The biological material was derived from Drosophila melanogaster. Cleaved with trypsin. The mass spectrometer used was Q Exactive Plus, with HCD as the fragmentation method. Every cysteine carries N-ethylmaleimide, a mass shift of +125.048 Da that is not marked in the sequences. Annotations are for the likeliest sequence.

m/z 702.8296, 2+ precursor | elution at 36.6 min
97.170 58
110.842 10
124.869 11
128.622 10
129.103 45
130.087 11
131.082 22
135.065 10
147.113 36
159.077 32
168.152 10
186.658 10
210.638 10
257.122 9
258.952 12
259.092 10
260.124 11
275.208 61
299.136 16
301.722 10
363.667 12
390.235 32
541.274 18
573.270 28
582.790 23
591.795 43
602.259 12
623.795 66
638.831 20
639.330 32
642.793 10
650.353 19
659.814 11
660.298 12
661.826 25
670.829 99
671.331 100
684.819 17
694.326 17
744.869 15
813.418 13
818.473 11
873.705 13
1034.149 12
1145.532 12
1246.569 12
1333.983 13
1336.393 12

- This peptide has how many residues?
  12 residues in total.

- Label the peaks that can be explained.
  y1 +K 147.113 | y2 +K 275.208 | y3 +D 390.235 | y5 +M(ox)I 650.353 | y6 +Y 813.418 | y9 +GM(ox)Q 1145.532 | y9^2+ 573.270 | y10^2+ +T 623.795 | b2 +SA 159.077 | b3 +T 260.124 | y1-18 129.103 | y1-17 130.087 | y9-64^2+ 541.274 | y10-64^2+ 591.795 | b4-18 299.136 | a2 131.082 | precursor-64^2+ 670.829 | precursor-64^2+ isotope 671.331

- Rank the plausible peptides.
  SATGM(ox)QYM(ox)IDKK
Est. probability: 0.99

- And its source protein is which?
  Intermembrane lipid transfer protein Vps13 (Vps13, A1Z713), residues 636 to 647.